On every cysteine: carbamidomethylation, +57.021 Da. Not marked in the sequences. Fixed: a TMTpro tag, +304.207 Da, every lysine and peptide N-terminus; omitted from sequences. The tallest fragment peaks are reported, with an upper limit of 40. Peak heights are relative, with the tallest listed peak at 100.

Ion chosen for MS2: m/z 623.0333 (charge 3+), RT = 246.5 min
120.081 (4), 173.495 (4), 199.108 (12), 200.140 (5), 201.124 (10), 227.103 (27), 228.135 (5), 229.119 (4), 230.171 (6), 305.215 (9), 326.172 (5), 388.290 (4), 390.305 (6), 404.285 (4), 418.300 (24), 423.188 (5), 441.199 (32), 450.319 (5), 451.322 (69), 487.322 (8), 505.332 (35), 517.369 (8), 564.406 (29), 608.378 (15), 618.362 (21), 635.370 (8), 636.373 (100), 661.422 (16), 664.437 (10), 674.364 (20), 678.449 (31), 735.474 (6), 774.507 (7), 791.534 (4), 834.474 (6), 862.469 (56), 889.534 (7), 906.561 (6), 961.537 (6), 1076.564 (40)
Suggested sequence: ISMPEVDLNLK
Chance of being right: 98%
PTMs: only the fixed ones | Calculated monoisotopic mass: 1866.0782 Da | Precursor error: -0.1 ppm | Bonds covered: 9 of 10 | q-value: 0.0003 | Protein: AHNAK nucleoprotein (Ahnak, E9Q616) | Location: 4371-4381 | Species: Mus musculus | Neutral mass: 1866.078 Da | Residues the ladder does not order: P4-E5
Annotated peaks: 451.322 y1 | 564.406 y2 | 678.449 y3 | 791.534 y4 | 906.561 y5 | 418.300 b1 | 505.332 b2 | 636.373 b3 | 862.469 b5 | 961.537 b6 | 1076.564 b7 | 661.422 y3-NH3 | 774.507 y4-NH3 | 889.534 y5-NH3 | 487.322 b2-H2O | 618.362 b3-H2O | 390.305 a1 | 608.378 a3 | 834.474 a5 | 199.108 int PE-CO | 200.140 int LN-CO | 201.124 int EV-CO | 227.103 int PE | 228.135 int LN | 229.119 int EV | 326.172 int PEV | 441.199 int PEVD | 305.215 whole tag

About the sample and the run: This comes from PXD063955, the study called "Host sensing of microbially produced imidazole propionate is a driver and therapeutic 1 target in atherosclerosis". Sampled organism(s): Mus musculus. Enzymatic digestion was performed using trypsin. The instrument was Orbitrap Fusion, and the fragmentation method was HCD.